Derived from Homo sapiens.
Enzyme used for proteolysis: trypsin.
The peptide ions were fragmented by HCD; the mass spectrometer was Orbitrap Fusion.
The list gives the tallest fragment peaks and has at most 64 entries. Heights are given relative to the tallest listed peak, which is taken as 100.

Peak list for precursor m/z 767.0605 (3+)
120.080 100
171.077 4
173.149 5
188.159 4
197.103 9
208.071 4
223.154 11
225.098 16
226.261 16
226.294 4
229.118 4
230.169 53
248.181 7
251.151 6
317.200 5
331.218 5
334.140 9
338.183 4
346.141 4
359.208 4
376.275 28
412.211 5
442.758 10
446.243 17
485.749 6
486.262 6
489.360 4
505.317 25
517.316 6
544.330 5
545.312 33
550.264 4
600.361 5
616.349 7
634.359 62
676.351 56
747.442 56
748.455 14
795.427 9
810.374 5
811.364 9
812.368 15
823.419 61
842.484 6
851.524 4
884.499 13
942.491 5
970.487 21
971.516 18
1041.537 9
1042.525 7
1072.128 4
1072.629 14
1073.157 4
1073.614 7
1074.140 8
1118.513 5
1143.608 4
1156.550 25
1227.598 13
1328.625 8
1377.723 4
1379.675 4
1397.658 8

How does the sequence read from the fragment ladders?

Precursor m/z = 767.0605, charge = 3+, neutral mass = 2298.160 Da.

The y series is read from the C-terminus and starts from water plus a proton (19.018):
y1 376.275: +357.257 = K(+229.16)
y2 505.317: +129.042 = E
y3 634.359: +129.042 = E
y4 747.442: +113.083 = L/I
y5 884.499: +137.057 = H
y ion 1143.608: +259.109 = possibly C(+57.02) + V, or M + Q
Gap between the last y ion and the whole peptide (MH+): 1155.56 = residues not identified by this step

b series read N-terminus first; origin at a proton (1.007):
b1 317.200: +316.193 = S with the terminal +229.16
b2 446.243: +129.043 = E
b3 545.312: +99.069 = V
b4 676.351: +131.039 = M
b5 823.419: +147.068 = F
b6 970.487: +147.068 = F
b ion 1156.550: +186.063 = possibly W, or A + D, or E + G
b ion 1227.598: +71.048 = A

Given the precursor mass, the b ion at 1227.598 and the y ion at 884.499 break bonds that are 188.08 apart: possibly G + M, or S + T

Combined: (+229.16)-SEVMFF<gap 186.063>A<gap 188.08>HLEEK(+229.16). These steps give only the mass of each gap. L is written for L/I.

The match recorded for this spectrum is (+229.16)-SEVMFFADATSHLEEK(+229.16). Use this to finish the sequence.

186.063 Da is AD, whose residues add up to 186.064.
188.08 Da is TS, whose residues add up to 188.080.
Peptide mass: 2298.161 Da (calculated).

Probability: 99%
Peak identities: y1 (376.275) | y2 (505.317) | y3 (634.359) | y4 (747.442) | y5 (884.499) | y5²⁺ (442.758) | y8 (1143.608) | b1 (317.200) | b2 (446.243) | b3 (545.312) | b4 (676.351) | b5 (823.419) | b6 (970.487) | b8 (1156.550) | b9 (1227.598) | b10 (1328.625) | y3-H2O (616.349) | b11-H2O (1397.658) | a3 (517.316) | a5 (795.427) | a6 (942.491) | int(SH-CO) (197.103) | int(HL-CO) (223.154) | int(SH) (225.098) | int(EV) (229.118) | int(HL) (251.151) | int(FAD) (334.140) | int(SHL) (338.183) | immonium F (120.080) | cleaved tag (230.169)